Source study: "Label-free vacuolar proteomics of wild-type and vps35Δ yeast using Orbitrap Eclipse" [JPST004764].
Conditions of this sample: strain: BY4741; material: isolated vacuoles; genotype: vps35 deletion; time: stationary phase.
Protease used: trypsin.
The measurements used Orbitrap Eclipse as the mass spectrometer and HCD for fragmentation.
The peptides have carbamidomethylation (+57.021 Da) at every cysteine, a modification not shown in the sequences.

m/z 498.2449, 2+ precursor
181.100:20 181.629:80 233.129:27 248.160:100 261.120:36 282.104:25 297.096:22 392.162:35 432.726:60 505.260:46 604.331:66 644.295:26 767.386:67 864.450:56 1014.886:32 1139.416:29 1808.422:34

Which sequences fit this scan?
#1 MPYVAADTK [99%]

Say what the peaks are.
{"233.129": "int. PY-CO", "248.160": "y2", "261.120": "int. PY", "392.162": "b3", "432.726": "y8++", "505.260": "y5", "604.331": "y6", "767.386": "y7", "864.450": "y8"}

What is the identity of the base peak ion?
It is y2 at m/z 248.160: the last 2 residues (TK), charge 1+.

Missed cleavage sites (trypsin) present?
No missed sites.